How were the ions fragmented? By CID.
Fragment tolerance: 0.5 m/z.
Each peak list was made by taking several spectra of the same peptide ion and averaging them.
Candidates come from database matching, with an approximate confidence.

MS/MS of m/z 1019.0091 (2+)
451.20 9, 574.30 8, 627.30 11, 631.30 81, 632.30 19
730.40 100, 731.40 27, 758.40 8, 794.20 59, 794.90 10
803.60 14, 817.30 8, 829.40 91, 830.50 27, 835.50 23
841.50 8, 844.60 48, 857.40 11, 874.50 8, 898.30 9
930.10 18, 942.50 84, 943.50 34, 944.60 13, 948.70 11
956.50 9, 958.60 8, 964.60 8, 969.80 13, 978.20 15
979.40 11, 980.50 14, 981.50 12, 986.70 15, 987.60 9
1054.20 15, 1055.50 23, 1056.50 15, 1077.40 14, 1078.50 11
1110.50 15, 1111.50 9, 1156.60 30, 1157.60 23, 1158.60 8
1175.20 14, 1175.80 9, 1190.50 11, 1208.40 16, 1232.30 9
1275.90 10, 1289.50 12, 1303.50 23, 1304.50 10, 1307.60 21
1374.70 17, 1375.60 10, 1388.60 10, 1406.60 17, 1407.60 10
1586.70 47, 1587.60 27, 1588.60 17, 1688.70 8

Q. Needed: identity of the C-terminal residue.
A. Arginine (R).

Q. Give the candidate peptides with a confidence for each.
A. WYTPDAM(ox)TLLVVGNVDAR
Estimated confidence: firm, 99%
Close rivals: none in contention

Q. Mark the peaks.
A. b3 451.20; y5 574.30; y6 631.30; y6 iso1 632.30; y7 730.40; y7 iso1 731.40; y15^2 794.20; y8 829.40; y8 iso1 830.50; y16^2 844.60; y9 942.50; y9 iso1 943.50; y10 1055.50; y10 iso1 1056.50; b9-18 1077.40; b9-18 iso1 1078.50; y11 1156.60; y11 iso1 1157.60; b10-18 1190.50; b10 1208.40; b11-18 1289.50; y12 1303.50; y12 iso1 1304.50; b11 1307.60; y13 1374.70; y13 iso1 1375.60; b12-18 1388.60; b12 1406.60; b12 iso1 1407.60; y15 1586.70; y15 iso1 1587.60

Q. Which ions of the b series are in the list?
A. b3, b10, b11 and b12.

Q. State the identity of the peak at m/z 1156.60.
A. The peak at m/z 1156.60 is y11: the last 11 residues (TLLVVGNVDAR), charge 1+.

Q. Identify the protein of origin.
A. Protein YhjJ (yhjJ, P37648), residues 212 to 229.

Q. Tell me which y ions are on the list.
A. y5, y6, y7, y8, y9, y10, y11, y12, y13, y15 and y16.